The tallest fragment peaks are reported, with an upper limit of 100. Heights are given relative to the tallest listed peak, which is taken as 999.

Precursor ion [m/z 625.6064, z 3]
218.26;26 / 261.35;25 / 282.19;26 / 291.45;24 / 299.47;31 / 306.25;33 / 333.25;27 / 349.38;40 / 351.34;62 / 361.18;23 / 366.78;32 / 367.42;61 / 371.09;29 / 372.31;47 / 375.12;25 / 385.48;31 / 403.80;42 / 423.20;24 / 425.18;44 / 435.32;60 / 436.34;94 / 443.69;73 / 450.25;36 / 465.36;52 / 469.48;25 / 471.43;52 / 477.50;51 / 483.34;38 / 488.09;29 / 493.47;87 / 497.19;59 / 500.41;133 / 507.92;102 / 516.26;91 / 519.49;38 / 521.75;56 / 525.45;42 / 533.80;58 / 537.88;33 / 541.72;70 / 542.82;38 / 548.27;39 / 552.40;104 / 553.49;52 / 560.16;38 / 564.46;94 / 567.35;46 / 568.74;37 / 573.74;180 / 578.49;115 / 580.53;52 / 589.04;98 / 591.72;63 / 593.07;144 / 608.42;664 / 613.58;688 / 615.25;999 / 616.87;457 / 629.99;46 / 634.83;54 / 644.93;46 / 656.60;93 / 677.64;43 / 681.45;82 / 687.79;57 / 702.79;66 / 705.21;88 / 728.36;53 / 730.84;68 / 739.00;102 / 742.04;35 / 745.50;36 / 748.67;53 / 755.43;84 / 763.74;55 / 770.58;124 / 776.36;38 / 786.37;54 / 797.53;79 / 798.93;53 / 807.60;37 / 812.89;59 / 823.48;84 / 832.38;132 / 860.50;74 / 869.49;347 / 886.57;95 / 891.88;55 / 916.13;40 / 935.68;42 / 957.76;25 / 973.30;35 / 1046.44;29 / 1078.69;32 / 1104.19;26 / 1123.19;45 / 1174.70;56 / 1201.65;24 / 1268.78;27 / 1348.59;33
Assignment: HGSGSGQSSGFGQHESGSGK (99%)
Mods: none
Calculated mass: 1873.7939 Da
Explained intensity: 12%
Backbone bonds with an ion: 8 of 19
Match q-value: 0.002
Protein match: Filaggrin-2 (FLG2, Q5D862)
Location: 964-983
Species: Homo sapiens
Peptide ends: one end was not made by the enzyme
Residues the ladder does not order: G2-S3, G4-G6, Q7-S8, S9-F11, Q13-H14, S16-K20
Peak annotations: y19²⁺ = 869.49, y12²⁺ = 589.04, y9 = 886.57, y6 = 564.46, b14²⁺ = 656.60, b16-H2O²⁺ = 755.43, y17²⁺ = 797.53, y5 = 435.32, b6 = 483.34, b12 = 1046.44, b3 = 282.19

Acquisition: Derived from Arabidopsis thaliana. Recorded for this sample: material: cell suspension culture. The peptides come from proteins digested with trypsin. Fragment masses are of low resolution, good to about 0.5 m/z.